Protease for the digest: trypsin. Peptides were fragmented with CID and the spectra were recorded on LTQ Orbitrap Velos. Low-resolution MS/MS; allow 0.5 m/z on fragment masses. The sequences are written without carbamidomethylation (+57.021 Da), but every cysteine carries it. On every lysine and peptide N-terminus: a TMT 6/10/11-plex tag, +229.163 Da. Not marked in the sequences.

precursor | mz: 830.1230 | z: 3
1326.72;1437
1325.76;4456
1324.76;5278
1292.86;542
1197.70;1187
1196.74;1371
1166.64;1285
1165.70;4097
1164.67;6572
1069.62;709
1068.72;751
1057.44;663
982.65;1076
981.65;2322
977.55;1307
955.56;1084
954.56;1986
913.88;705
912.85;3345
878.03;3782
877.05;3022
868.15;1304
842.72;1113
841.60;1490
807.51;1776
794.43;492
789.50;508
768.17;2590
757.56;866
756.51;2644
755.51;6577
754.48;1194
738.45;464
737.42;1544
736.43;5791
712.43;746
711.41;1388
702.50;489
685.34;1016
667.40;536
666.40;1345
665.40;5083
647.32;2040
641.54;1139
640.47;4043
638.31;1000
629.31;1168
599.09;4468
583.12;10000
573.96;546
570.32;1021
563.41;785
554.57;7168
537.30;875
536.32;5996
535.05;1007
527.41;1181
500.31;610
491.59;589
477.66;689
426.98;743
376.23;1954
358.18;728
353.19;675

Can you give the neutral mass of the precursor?
With 1.00728 as the proton mass, (m/z − 1.00728) × 3 = 2487.347 Da.

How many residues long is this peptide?
The peptide has 19 residues.

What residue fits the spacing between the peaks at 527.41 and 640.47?
The peaks are 113.06 apart, matching leucine or isoleucine (L/I) with residue mass 113.08.

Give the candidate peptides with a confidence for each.
LAIIDPESGAQPLFAAECK (confidence 0.99)

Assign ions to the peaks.
583.12 → y8++
554.57 → b9-H2O++
755.51 → b5+
1164.67 → y8+
536.32 → y2+
736.43 → y4+
1324.76 → b11+
665.40 → y3+
599.09 → b10++
1325.76 → b11+ 13C
1165.70 → y8+ 13C
640.47 → b4+
912.85 → b16++
877.05 → b15++
756.51 → b5+ 13C
768.17 → b13++
981.65 → b7+ or y16++
647.32 → y9++ or y3-H2O+
954.56 → y6+
376.23 → y1+
807.51 → y5+
737.42 → y4+ 13C
841.60 → b14++
1196.74 → b10+
666.40 → y3+ 13C
754.48 → y12++
1197.70 → b10+ 13C
527.41 → b3+
641.54 → b4+ 13C
955.56 → y6+ 13C
537.30 → y2+ 13C
563.41 → b9++
1068.72 → b8+
1292.86 → y9+
789.50 → y5-H2O+

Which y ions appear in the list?
y1, y2, y3, y4, y5, y6, y8, y9 and y12.

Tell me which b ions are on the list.
b3, b4, b5, b8, b9, b10, b11, b13, b14, b15 and b16.

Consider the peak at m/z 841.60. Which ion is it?
The identity of the m/z 841.60 peak is b14++: the first 14 residues (LAIIDPESGAQPLF), charge 2+.

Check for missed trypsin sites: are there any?
Missed sites: 0.